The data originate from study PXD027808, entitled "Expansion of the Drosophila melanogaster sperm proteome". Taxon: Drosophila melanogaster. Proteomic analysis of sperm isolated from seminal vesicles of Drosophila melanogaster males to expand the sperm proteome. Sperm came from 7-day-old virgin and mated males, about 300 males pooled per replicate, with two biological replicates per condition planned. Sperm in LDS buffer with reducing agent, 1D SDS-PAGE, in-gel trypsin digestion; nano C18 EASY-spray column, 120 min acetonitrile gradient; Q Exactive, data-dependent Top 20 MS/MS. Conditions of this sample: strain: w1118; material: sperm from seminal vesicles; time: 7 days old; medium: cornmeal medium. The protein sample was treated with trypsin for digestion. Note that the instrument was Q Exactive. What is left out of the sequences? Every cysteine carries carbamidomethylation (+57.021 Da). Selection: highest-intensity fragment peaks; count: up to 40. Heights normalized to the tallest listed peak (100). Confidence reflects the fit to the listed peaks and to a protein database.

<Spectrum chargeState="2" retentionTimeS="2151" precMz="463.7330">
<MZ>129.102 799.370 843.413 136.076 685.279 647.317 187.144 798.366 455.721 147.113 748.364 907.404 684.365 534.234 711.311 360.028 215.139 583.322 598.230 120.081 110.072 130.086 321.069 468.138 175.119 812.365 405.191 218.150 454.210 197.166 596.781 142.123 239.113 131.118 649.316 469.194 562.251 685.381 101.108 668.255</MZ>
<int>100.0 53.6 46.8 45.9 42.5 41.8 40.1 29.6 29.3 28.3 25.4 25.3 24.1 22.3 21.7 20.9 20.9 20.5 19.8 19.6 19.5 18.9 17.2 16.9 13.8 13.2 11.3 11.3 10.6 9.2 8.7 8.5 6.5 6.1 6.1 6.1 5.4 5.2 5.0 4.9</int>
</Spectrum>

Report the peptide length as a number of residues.
A total of 7 residues.

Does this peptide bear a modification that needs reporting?
No reportable modification.

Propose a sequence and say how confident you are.
KICCFAK
Probability correct: 99%

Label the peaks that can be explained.
101.11 [a1], 120.08 [immonium F], 129.10 [y1-H2O], 130.09 [y1-NH3], 147.11 [y1], 218.15 [y2], 562.25 [b4], 668.26 [y5-NH3], 685.28 [y5], 798.37 [y6]

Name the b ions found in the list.
b4.